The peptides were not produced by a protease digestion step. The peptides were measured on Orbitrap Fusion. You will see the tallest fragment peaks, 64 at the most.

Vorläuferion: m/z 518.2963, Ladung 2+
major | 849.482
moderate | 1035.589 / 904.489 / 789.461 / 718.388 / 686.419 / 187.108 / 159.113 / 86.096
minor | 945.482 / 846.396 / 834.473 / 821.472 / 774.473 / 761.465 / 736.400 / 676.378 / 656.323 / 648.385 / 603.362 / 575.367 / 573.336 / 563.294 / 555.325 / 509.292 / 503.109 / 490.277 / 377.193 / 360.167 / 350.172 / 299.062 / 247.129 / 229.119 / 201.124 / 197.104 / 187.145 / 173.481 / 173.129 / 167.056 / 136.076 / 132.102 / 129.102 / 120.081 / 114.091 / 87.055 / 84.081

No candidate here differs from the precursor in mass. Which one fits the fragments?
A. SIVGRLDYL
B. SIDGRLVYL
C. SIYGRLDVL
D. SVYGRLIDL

The peptide is SVYGRLIDL (D). Counting the matched b and y ions gives 4 for A, 3 for B, 3 for C and 10 for D.

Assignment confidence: near certain
Assignments: 132.102 [y1]; 247.129 [y2]; 686.419 [y6]; 849.482 [y7]; 187.108 [b2]; 350.172 [b3]; 563.294 [b5]; 676.378 [b6]; 789.461 [b7]; 904.489 [b8]; 114.091 [y1-H2O]; 229.119 [y2-H2O]; 159.113 [a2]; 648.385 [a6]; 761.465 [a7]; 509.292 [parent-H2O++]; 1035.589 [parent]; 377.193 [int YGR]; 490.277 [int YGRL]; 86.096 [imm(L/I)]; 136.076 [imm(Y)]